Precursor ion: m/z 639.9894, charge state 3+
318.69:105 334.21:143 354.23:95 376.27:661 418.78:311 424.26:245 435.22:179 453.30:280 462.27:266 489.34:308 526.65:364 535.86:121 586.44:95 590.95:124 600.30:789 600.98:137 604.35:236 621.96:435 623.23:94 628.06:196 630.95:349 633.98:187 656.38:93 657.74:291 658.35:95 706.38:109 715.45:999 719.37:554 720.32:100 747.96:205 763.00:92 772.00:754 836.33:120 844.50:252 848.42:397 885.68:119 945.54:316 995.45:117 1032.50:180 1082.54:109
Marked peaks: y1 376.27; y2 489.34; y3 604.35; y4 719.37; y5 848.42; y6 995.45; y7 1082.54; y11(2+) 747.96; b2 424.26; b4(2+) 318.69; b5(2+) 354.23; b6 836.33; b6(2+) 418.78; b7(2+) 462.27; b8(2+) 535.86; b9(2+) 600.30; b10(2+) 657.74; b11(2+) 715.45; b12(2+) 772.00; y3-H2O 586.44; b7-H2O(2+) 453.30; b11-H2O(2+) 706.38; b12-H2O(2+) 763.00; prec-H2O(3+) 633.98; y4 M+1 720.32
Rank 1: [+229.1629]-GHPDAESFEDDLK[+229.1629] [99%]
Molecular formula: C78[13C]8H130N18[15N]2O29
Mass error: -3.0 ppm
Intensity explained: 71%

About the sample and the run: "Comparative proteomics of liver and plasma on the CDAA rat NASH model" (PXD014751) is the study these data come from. The biological source of the sample is Rattus norvegicus. enzyme=trypsin. Instrument: Orbitrap Fusion Lumos; fragmentation: CID. Fragment masses are of low resolution, good to about 0.5 m/z.